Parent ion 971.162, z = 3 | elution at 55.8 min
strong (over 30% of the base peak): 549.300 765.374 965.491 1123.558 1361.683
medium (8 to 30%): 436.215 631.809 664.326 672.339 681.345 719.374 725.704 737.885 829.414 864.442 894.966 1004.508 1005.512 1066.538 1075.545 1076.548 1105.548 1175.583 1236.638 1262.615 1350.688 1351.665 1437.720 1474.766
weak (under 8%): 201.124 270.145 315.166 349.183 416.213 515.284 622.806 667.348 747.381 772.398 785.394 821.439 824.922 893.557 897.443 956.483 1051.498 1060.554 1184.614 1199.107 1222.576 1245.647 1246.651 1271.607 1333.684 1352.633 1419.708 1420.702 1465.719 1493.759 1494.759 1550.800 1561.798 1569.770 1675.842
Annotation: {"internal SL": 201.124, "b3-H2O": 270.145, "internal ISN": 315.166, "y3": 349.183, "b5": 416.213, "y4": 436.215, "b6": 515.284, "y5": 549.300, "b12-H2O²⁺": 622.806, "b12²⁺": 631.809, "y6": 664.326, "b13-H2O²⁺": 672.339, "b13²⁺": 681.345, "b14²⁺": 737.885, "y7": 765.374, "b15-H2O²⁺": 772.398, "b16-H2O²⁺": 829.414, "y8": 864.442, "b17²⁺": 894.966, "y9": 965.491, "b10": 1060.554, "y10": 1066.538, "y11-H2O": 1105.548, "y11": 1123.558, "b11": 1175.583, "y22²⁺": 1199.107, "y12": 1236.638, "b12": 1262.615, "a13": 1333.684, "y13": 1350.688, "b13": 1361.683, "y14-H2O": 1419.708, "y14-NH3": 1420.702, "y14": 1437.720, "b14": 1474.766, "y15": 1550.800, "b15": 1561.798, "b16": 1675.842}
Candidate peptides: {"SSLGAVQNRFDSVISNLGTTVTN[Deamidated]LSSSR": "very high, 99%"}
Chemical formula: C121H203N37O46
Monoisotopic mass: 2910.4683 Da
Intensity explained: 79%
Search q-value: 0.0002
Protein match: Flagellin (fliC, Q0JYN2)
Residues the ladder does not order: S1-A5, Q7-F10, S26-R28

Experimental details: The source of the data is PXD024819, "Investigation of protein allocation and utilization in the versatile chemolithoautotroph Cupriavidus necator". The sample is from Cupriavidus necator H16. The digesting enzyme was trypsin. These are HCD spectra acquired on Q Exactive HF.